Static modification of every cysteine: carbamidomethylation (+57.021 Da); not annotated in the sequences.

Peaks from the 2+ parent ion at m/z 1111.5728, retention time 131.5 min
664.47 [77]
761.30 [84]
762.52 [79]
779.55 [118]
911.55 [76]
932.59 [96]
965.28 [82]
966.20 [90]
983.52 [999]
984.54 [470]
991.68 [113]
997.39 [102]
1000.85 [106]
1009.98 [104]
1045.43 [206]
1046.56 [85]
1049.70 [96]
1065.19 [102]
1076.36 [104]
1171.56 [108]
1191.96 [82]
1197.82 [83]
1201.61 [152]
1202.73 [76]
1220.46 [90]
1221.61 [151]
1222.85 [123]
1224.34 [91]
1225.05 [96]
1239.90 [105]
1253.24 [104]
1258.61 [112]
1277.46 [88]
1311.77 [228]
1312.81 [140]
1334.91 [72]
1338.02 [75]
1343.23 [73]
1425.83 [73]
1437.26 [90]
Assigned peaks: [(983.52, "y7"), (1197.82, "y9"), (1311.77, "y10"), (911.55, "b9"), (1239.90, "b12"), (984.54, "y7 13C"), (1312.81, "y10 13C")]
Peptide call: LVSAAVEQLNTLPFYHSFW, 60%; or something unlisted, 40%
Measured neutral mass: 2221.131 Da

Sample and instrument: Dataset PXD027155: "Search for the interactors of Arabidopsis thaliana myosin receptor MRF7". Source organism: Arabidopsis thaliana. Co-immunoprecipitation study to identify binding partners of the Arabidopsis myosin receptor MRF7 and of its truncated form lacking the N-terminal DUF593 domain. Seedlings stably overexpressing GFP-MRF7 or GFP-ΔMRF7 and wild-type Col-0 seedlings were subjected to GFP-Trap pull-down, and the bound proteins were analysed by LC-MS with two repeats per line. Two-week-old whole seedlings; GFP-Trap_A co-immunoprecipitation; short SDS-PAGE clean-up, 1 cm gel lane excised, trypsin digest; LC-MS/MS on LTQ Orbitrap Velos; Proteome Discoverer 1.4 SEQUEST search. Sample details: strain: Col-0; material: whole seedlings; genotype: overexpression of GFP-ΔMRF7 (lacking DUF593); treatment: GFP-Trap pull-down; time: 2 weeks; medium: half-strength MS agar; extract: GFP-Trap co-immunoprecipitate, in-gel trypsin digest. Digestion enzyme: trypsin. Which instrument and fragmentation? LTQ Orbitrap Velos and CID. Low-resolution MS/MS; allow 0.5 m/z on fragment masses.